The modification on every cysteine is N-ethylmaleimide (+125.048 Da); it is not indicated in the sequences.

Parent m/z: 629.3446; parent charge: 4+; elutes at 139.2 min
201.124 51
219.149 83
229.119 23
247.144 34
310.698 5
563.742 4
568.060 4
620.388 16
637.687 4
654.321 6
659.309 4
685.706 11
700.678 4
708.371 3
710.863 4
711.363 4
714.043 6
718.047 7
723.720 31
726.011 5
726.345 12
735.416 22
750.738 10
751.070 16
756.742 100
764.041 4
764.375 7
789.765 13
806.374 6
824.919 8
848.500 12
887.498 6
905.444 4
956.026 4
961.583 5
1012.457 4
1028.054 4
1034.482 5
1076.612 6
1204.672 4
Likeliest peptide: FVVNGSHDVNKLQDLLDGFIRK [confident]
Error: +4.1 ppm | Intensity explained: 79% | Cleavages seen: 12 of 21 | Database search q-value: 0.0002 | Taxon: Drosophila melanogaster | Residues whose order the peaks leave open: G5-S6, D8-L12, G18-K22
Fragment assignments: 620.39 (y5), 310.70 (y5++), 735.42 (y6 +D), 848.50 (y7 +L), 961.58 (y8 +L), 1076.61 (y9 +D), 1204.67 (y10 +Q), 887.50 (y15++), 956.03 (y16++ +H), 637.69 (y16+++), 1028.05 (y18++ +GS), 685.71 (y18+++), 723.72 (y19+++ +N), 756.74 (y20+++ +V), 789.77 (y21+++ +V), 247.14 (b2 +FV), 711.36 (b13-NH3++), 824.92 (b15-H2O++), 219.15 (a2), 201.12 (internal-DL-CO), 229.12 (internal-DL)

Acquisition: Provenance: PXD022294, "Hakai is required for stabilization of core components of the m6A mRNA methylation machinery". Material from Drosophila melanogaster was analysed. The peptides come from proteins digested with trypsin. Peptides were fragmented with HCD and the spectra were recorded on Q Exactive Plus.